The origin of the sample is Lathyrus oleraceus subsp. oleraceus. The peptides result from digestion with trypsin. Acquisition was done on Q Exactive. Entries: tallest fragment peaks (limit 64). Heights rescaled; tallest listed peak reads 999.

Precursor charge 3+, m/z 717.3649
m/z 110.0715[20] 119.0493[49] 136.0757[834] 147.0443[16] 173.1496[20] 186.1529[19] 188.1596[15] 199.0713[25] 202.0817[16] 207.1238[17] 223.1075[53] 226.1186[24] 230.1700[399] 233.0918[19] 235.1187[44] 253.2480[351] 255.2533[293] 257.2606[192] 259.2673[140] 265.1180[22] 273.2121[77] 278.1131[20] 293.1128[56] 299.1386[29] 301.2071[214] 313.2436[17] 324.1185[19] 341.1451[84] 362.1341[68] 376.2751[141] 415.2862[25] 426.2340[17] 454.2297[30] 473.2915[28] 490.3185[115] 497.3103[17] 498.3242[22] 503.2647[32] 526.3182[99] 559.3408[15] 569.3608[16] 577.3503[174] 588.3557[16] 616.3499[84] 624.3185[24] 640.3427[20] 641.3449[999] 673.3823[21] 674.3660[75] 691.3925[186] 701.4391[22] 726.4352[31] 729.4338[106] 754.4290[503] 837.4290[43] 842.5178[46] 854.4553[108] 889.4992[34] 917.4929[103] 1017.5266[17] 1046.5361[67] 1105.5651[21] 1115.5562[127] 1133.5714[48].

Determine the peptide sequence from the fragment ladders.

Taking the precursor at m/z 717.3649 with its charge of 3+, we get a neutral mass of 2149.073 Da.

For the y series, read from the C-terminus and start from water plus a proton (19.018):
y1 376.2751: +357.2573 = K(+229.16)
y2 490.3185: +114.0434 = N
y3 577.3503: +87.0318 = S
y4 691.3925: +114.0422 = N
y5 854.4553: +163.0628 = Y
y6 1017.5266: +163.0713 = Y
End of the y ladder to MH+: 1132.55 = a gap (residues unknown)

Start at 1.007 (a proton) and follow the b series from the N-terminus:
b1 301.2071: +300.1998 = A with the terminal +229.16
b3 526.3182: +225.1111 = tentatively P + Q, order unknown
b4 641.3449: +115.0267 = D
b5 754.4290: +113.0841 = L/I
b6 917.4929: +163.0639 = Y
b7 1046.5361: +129.0432 = E
b8 1133.5714: +87.0353 = S

Putting the steps together: [TMT6plex]-A<225.1111>DLYESYYNSNK[TMT6plex]. This is not a full sequence. L is written for L/I.

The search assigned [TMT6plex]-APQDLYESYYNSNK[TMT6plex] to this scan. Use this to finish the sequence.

Gap 225.1111 -> PQ (225.111)
Calculated mass 2149.073 Da; observed 2149.073 Da.

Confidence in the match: confident
Marked peaks: Imm-Y = 136.0757, internal NS = 202.0817, internal PQ = 226.1186, intact tag = 230.1700, internal YE-CO = 265.1180, a1 = 273.2121, internal YN = 278.1131, internal YE = 293.1128, b1 = 301.2071, internal PQD = 341.1451, y1 = 376.2751, internal PQDL = 454.2297, y2-NH3 = 473.2915, y2 = 490.3185, a3 = 498.3242, b3 = 526.3182, y3-H2O = 559.3408, y3 = 577.3503, b4-NH3 = 624.3185, b4 = 641.3449, y4-H2O = 673.3823, y4-NH3 = 674.3660, y4 = 691.3925, a5 = 726.4352, b5 = 754.4290, y5-NH3 = 837.4290, y5 = 854.4553, a6 = 889.4992, b6 = 917.4929, y6 = 1017.5266, b7 = 1046.5361, a8 = 1105.5651, b8-H2O = 1115.5562, b8 = 1133.5714